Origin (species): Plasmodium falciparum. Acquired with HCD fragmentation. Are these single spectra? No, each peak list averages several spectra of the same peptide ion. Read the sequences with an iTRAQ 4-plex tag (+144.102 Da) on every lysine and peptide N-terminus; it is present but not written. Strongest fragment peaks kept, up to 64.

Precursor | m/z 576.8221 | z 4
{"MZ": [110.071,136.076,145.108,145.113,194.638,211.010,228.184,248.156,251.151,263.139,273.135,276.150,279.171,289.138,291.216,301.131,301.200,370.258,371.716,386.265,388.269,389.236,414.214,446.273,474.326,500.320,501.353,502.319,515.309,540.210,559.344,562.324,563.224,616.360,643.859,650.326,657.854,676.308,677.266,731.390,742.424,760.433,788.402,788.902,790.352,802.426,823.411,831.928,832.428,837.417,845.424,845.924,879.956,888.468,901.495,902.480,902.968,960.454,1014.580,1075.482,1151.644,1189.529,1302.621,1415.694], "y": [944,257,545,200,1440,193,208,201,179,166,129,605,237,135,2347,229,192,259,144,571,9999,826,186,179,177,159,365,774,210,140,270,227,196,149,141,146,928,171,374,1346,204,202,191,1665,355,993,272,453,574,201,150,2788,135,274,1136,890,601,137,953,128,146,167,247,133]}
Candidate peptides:
1. MILGGDAVLHYFDNLLPK, 99%
Elemental formula: C102[13C]6H170N24[15N]2O27S; Stretches of unproven order: F12-D13
Interpreted peaks: 388.269 -> y2; 845.924 -> b14²⁺; 291.216 -> y1; 788.902 -> b13²⁺; 194.638 -> y2²⁺; 731.390 -> b6; 901.495 -> b8; 802.426 -> b7; 1014.580 -> b9; 110.071 -> H immonium; 657.854 -> b11²⁺; 389.236 -> b2; 502.319 -> b3; 276.150 -> b1; 145.108 -> cleaved tag; 501.353 -> y3; 559.344 -> b4; 370.258 -> y2-H2O; 136.076 -> Y immonium; 301.131 -> internal HY; 248.156 -> a1; 837.417 -> b14-NH3²⁺; 563.224 -> internal HYFD; 414.214 -> internal LHY; 251.151 -> internal LH; 474.326 -> a3; 616.360 -> b5; 1151.644 -> b10; 540.210 -> internal YFDN; 273.135 -> internal HY-CO